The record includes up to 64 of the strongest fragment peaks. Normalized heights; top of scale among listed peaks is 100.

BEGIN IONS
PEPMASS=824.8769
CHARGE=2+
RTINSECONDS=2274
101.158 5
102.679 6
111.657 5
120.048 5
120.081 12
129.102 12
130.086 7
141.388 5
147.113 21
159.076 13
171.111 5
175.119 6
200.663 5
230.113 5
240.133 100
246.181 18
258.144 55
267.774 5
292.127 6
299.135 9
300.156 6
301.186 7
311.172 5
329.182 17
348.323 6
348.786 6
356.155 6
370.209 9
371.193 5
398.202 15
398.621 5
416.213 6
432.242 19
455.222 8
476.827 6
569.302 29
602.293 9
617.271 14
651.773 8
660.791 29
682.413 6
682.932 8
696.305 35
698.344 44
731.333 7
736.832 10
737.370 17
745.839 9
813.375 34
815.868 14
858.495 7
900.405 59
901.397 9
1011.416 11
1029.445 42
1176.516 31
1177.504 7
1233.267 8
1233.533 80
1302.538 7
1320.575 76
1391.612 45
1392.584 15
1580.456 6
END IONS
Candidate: GTVASGFESN[Deamidated]EHGEVK (99%)
Modified residues: deamidation on N10; Calculated mass: 1647.7376 Da; Precursor mass error: +1.0 ppm; Bonds covered: 13 of 15; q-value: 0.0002; Measured neutral mass: 1647.739 Da
Assigned peaks: 147.11: y1 | 246.18: y2 | 432.24: y4 | 569.30: y5 | 698.34: y6 | 813.38: y7 | 900.41: y8 | 1029.45: y9 | 1176.52: y10 | 1233.53: y11 | 617.27: y11++ | 1320.58: y12 | 660.79: y12++ | 1391.61: y13 | 696.31: y13++ | 745.84: y14++ | 159.08: b2 | 258.14: b3 | 329.18: b4 | 416.21: b5 | 129.10: y1-H2O | 130.09: y1-NH3 | 736.83: y14-H2O++ | 240.13: b3-H2O | 311.17: b4-H2O | 398.20: b5-H2O | 455.22: b6-H2O | 602.29: b7-H2O | 731.33: b8-H2O | 301.19: a4 | 815.87: precursor-H2O++ | 171.11: int VA | 292.13: int SGF | 120.08: Imm-F

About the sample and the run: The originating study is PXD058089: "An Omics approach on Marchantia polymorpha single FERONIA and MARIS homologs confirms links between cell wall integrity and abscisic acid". Taxon: Marchantia polymorpha. Sample details: run type: fraction series; material: thallus with rhizoids; pooled conditions: Tak-1, Tak-2, Mpfer-1, Mpmri-1; extract: strong cation exchange fractionation; fraction: SCX fraction 5. The protease used was trypsin. Setup: Q Exactive Plus, HCD.